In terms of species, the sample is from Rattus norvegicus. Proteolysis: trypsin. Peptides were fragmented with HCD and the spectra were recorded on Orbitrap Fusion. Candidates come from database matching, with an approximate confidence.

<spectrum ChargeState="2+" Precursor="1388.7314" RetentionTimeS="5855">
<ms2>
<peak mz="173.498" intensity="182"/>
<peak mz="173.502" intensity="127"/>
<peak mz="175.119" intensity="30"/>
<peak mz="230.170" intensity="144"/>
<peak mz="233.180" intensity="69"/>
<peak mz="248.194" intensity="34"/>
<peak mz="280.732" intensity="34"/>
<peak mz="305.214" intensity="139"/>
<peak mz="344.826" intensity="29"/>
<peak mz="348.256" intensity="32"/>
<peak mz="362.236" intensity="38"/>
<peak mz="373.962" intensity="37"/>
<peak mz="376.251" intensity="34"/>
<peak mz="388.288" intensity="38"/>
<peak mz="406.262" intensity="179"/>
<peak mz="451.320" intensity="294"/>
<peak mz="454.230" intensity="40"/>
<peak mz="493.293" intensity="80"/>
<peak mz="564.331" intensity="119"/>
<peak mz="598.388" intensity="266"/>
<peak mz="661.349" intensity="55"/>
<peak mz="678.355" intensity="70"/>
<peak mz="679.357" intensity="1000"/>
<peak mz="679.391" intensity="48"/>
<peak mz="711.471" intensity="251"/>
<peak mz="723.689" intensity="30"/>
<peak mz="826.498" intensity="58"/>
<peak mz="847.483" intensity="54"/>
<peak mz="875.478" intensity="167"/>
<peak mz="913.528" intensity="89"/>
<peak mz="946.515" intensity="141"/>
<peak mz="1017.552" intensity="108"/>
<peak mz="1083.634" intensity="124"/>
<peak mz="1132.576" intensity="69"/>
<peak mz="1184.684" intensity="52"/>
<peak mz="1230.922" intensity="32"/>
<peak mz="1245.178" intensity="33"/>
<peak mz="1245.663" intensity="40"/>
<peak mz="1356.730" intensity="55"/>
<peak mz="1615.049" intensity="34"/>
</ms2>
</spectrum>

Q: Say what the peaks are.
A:
y1 +K[+304.2071] 451.320
y2 +F 598.388
y3 +I 711.471
y4 +D 826.498
y5 +S 913.528
y7 +GL 1083.634
y8 +T 1184.684
b1 +[+304.2071]-T 406.262
b2 +S 493.293
b3 +A 564.331
b4 +D 679.357
b6 +PV 875.478
b7 +A 946.515
b8 +A 1017.552
b9 +D 1132.576
b10 +L 1245.663
b4-H2O 661.349
a6 847.483
precursor-CH4SO++ 1356.730
int. PVAAD 454.230
whole tag 305.214

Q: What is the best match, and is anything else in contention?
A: [+304.2071]-TSADPVAADLEM[+15.9949]ATGLSDIFK[+304.2071]
Certainty: high, 99%

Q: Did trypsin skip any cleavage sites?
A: No missed sites.

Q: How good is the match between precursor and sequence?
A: The mass error is -0.5 ppm, as the calculated m/z is 1388.7322.

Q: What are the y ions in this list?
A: y1, y2, y3, y4, y5, y7 and y8.